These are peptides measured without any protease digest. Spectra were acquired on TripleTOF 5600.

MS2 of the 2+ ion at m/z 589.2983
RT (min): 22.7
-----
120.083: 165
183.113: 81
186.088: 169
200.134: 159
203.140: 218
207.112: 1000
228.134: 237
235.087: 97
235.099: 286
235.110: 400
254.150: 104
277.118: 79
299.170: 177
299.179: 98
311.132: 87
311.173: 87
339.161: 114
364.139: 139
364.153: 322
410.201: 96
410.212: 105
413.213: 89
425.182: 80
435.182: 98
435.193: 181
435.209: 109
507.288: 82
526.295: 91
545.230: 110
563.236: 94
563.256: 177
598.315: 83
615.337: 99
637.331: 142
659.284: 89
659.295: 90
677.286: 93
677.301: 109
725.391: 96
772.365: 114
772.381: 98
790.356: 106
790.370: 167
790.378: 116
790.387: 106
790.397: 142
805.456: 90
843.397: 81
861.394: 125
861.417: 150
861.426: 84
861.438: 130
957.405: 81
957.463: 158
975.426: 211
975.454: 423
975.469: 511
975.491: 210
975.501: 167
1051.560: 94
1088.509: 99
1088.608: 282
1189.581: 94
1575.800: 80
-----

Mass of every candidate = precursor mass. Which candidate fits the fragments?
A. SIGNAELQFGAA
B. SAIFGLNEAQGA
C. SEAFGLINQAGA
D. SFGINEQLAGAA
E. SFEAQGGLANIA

The answer is E, SFEAQGGLANIA. Matches (b and y ions) = 0 for A, 0 for B, 1 for C, 1 for D and 10 for E.

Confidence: confident, 99%
Ions assigned: {"imm(F)": 120.083, "y2": 203.140, "a2": 207.112, "int. GGL": 228.134, "b2": 235.110, "y3-H2O": 299.170, "b3": 364.153, "b4": 435.182, "b5-H2O": 545.230, "b5": 563.256, "y7-NH3": 598.315, "y7": 615.337, "b7-H2O": 659.284, "b7": 677.286, "b8-H2O": 772.365, "b8": 790.370, "b9-H2O": 843.397, "b9": 861.417, "b10": 975.454}